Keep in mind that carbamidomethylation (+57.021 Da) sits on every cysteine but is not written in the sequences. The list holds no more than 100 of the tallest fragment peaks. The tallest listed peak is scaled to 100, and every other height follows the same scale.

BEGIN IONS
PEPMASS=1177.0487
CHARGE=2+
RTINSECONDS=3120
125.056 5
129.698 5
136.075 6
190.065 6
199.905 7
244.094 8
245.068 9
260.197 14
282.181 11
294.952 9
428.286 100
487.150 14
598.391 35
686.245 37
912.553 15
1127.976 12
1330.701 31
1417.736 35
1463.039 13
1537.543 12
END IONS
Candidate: QDMEQAMTSSEMANSLGLPALK via the M+1 peak, 90%
Modifications: none | Molecular formula: C96H162N26O36S3 | Backbone bonds with an ion: 7 of 21 | Species: Homo sapiens | Measured neutral mass: 2352.083 Da (M+1 peak) | Residues whose order the peaks leave open: Q1-D2, M3-T8, S10-A13, N14-L16, G17-L18, P19-A20, L21-K22
Fragment annotation:
y2	260.20
y4	428.29
y6	598.39
y9	912.55
y13	1330.70
y14	1417.74
b2	244.09
b4-NH3	487.15
b6-NH3	686.25
int(LPA)	282.18

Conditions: The analysed material came from Homo sapiens. Digestion of the proteins employed trypsin. Fragmentation = HCD.